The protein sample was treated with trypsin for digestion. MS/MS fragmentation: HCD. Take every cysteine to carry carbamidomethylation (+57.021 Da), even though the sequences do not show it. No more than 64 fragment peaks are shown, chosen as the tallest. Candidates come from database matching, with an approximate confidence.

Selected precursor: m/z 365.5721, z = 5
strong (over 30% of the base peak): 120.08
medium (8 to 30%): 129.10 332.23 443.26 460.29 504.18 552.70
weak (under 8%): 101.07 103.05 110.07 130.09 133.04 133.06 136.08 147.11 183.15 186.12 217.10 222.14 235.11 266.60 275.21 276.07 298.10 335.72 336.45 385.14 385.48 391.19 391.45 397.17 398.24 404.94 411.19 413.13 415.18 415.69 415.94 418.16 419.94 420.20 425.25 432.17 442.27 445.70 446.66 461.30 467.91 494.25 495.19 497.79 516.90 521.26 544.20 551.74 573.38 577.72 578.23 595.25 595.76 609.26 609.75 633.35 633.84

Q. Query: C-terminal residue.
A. Residue: lysine (K).

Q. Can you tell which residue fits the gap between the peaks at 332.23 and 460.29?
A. The distance between the peaks is 128.06, which fits the residue mass of glutamine (Q), 128.06.

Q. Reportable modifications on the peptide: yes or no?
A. No modifications to list.

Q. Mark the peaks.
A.
- 147.11: y1
- 275.21: y2
- 332.23: y3
- 460.29: y4
- 573.38: y5
- 335.72: y6++
- 467.91: y11+++
- 521.26: y12+++
- 577.72: b8++
- 385.48: b8+++
- 129.10: y1-H2O
- 130.09: y1-NH3
- 443.26: y4-NH3
- 222.14: y4-NH3++
- 235.11: a2
- 186.12: GK internal
- 276.07: DC internal
- 298.10: CH internal
- 413.13: DCH internal
- 432.17: CRD internal
- 101.07: imm. Q
- 110.07: imm. H
- 120.08: imm. F
- 133.04: imm. C(cam)
- 136.08: imm. Y
- 578.23: b8++ isotope

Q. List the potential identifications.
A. FDCHYCRDPLQGKK
Certainty: 99%

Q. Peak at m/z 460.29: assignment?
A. The peak at m/z 460.29 is assigned to y4, which represents the last 4 residues (QGKK), charge 1+.

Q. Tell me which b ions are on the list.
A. b8.

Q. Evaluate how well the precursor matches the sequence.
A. The deviation from the calculated m/z of 365.5721 is -0.1 ppm.

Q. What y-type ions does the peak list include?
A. y1, y2, y3, y4, y5, y6, y11 and y12.